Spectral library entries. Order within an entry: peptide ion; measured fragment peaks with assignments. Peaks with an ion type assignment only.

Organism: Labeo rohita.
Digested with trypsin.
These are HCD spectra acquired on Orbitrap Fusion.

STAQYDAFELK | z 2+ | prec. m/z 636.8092
101.07; 1001 = imm. Q,
120.08; 893 = imm. F,
129.10; 2413 = y1-H2O,
130.09; 814 = y1-NH3,
136.07; 707 = imm. Y,
147.11; 2003 = y1,
161.09; 4155 = a2,
171.07; 6576 = b2-H2O,
189.09; 4523 = b2,
200.10; 3842 = int AQ,
242.11; 4960 = b3-H2O,
242.18; 846 = y2-H2O,
260.19; 3205 = y2,
277.12; 742 = int FE,
371.23; 1462 = y3-H2O,
389.24; 1661 = y3,
463.18; 775 = int DAFE,
498.24; 1551 = y8-H2O(2+),
536.30; 2086 = y4,
607.34; 3220 = y5,
722.36; 4589 = y6,
885.43; 9999 = y7,
996.46; 3318 = y8-NH3,
1013.48; 3149 = y8,
1084.52; 4277 = y9
Match probability: 0.99

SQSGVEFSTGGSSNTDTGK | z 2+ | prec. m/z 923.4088
129.10; 1028 = y1-H2O,
198.09; 624 = b2-H2O,
199.07; 924 = b2-NH3,
204.13; 1375 = y2,
216.10; 5989 = b2,
244.13; 2145 = int SGV,
303.13; 1484 = b3,
305.18; 1628 = y3,
342.14; 2238 = b4-H2O,
360.15; 1980 = b4,
373.17; 1138 = int SGVE,
420.21; 807 = y4,
431.23; 2536 = a5,
441.21; 1434 = b5-H2O,
442.19; 1238 = b5-NH3,
459.22; 1746 = b5,
521.26; 2050 = y5,
570.25; 1147 = b6-H2O,
588.26; 1428 = b6,
635.30; 1352 = y6,
707.34; 634 = a7,
717.31; 977 = b7-H2O,
722.33; 1806 = y7,
735.33; 825 = b7,
809.37; 1199 = y8,
866.39; 3019 = y9,
1024.46; 6010 = y11,
1111.49; 9999 = y12,
1241.53; 986 = y13-NH3,
1258.56; 7611 = y13,
1369.59; 1992 = y14-H2O,
1387.60; 7638 = y14,
1486.67; 836 = y15,
1543.70; 989 = y16,
1630.73; 1503 = y17
Match probability: 0.99

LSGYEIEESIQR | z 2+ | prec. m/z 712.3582
101.07; 1442 = imm. Q,
102.05; 872 = imm. E,
136.07; 9999 = imm. Y,
173.13; 3113 = a2,
175.12; 2708 = y1,
193.10; 2066 = int GY-CO,
201.12; 3500 = b2,
221.09; 1055 = int GY,
240.13; 2488 = b3-H2O,
303.18; 972 = y2,
350.13; 3806 = int GYE,
503.29; 1860 = y4,
632.34; 2856 = y5,
761.37; 6406 = y6,
874.45; 6323 = y7,
1003.49; 5479 = y8,
1223.58; 3088 = y10,
1310.62; 1470 = y11
Match probability: 0.99

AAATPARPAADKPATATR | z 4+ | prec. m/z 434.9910
115.09; 6171 = a2,
141.10; 1194 = int PA-CO,
143.08; 5034 = b2,
145.10; 2237 = int AT-CO,
155.08; 793 = int AT-H2O,
158.09; 673 = y1-NH3,
169.10; 1468 = int PA,
173.09; 2585 = int AT,
175.12; 2340 = y1,
187.07; 717 = int AD,
214.12; 951 = b3,
244.13; 757 = int DK,
299.67; 1299 = y6-H2O(2+),
308.67; 3737 = y6(2+),
325.20; 1082 = int PAR,
347.20; 789 = y3,
355.16; 786 = int PAAD,
404.23; 1661 = b9(2+),
448.25; 3464 = y4,
474.93; 2016 = y14(3+),
519.28; 4414 = y5,
616.34; 9999 = y6,
703.37; 1346 = y14-NH3(2+),
711.89; 8197 = y14(2+),
744.42; 1014 = y7,
807.44; 3657 = b9
Match probability: 0.99